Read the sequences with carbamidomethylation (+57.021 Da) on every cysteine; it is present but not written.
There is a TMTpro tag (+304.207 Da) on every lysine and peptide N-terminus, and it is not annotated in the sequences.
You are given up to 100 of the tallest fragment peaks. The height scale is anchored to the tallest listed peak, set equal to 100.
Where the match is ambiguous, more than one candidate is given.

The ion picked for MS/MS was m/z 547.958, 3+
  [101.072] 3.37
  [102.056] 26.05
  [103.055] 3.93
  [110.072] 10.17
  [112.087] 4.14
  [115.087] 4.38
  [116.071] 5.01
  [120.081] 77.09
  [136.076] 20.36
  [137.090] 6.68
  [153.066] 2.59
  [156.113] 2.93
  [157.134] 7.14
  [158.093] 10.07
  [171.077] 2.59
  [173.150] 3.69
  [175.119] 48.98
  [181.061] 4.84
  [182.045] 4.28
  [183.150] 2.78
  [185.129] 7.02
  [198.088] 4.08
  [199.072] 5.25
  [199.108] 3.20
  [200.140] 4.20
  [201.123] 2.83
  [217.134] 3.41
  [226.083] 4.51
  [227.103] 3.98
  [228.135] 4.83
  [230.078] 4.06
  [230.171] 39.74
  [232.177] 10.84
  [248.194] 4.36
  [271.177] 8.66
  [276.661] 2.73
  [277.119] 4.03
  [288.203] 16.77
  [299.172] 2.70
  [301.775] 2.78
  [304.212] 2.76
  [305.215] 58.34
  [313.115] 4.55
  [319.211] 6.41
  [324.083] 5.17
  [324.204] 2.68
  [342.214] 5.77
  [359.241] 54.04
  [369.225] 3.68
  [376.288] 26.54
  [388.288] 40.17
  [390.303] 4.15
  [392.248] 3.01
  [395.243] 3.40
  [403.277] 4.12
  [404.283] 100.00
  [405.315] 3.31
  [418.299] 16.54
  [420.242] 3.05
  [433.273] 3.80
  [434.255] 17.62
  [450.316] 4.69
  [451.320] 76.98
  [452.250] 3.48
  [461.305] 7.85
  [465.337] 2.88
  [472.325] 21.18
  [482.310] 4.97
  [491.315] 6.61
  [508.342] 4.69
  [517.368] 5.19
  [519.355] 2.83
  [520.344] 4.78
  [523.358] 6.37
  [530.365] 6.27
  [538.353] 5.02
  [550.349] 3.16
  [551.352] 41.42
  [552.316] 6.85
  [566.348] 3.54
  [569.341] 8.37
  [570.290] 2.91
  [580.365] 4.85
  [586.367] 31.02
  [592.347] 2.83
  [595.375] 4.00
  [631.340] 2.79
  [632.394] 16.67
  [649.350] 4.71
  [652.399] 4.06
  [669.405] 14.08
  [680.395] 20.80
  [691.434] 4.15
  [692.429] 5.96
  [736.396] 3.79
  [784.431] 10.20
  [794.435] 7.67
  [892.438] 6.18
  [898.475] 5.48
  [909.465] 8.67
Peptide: VFENDM[+15.9949]NIALR (confidence 0.99)
PTMs: oxidation on M6
Elemental formula: C65[13C]7H117N17[15N]2O22S
Bond coverage: 10 of 10
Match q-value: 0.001
Order not shown by the fragments: none
Annotated peaks: E immonium = 102.056, R-NH3 immonium = 112.087, F immonium = 120.081, internal IA-CO = 157.134, y1-NH3 = 158.093, y1 = 175.119, internal IA = 185.129, internal NI-CO = 200.140, internal NI = 228.135, internal ND = 230.078, y2-NH3 = 271.177, internal FE = 277.119, y2 = 288.203, internal NIA = 299.172, intact tag = 305.215, y3-NH3 = 342.214, y3 = 359.241, a1 = 376.288, b1 = 404.283, y4 = 472.325, a2 = 523.358, b2 = 551.352, y5-NH3 = 569.341, y5 = 586.367, a3 = 652.399, y6-CH4SO = 669.405, b3 = 680.395, y7-CH4SO = 784.431, b4 = 794.435, b5-NH3 = 892.438, y8-CH4SO = 898.475, b5 = 909.465

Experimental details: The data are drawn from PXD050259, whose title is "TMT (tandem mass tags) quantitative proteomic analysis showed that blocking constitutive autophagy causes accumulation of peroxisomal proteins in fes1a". Derived from Arabidopsis thaliana. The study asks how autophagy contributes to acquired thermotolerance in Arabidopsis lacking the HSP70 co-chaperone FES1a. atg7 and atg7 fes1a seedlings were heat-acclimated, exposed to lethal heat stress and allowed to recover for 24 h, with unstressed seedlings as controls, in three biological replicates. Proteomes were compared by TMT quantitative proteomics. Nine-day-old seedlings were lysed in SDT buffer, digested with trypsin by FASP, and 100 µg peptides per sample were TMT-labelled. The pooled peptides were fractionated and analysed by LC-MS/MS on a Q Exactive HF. Sample details: material: seedlings; medium: MS solid medium. The digesting enzyme was trypsin. Fragment spectra were generated by HCD and measured on Q Exactive HF.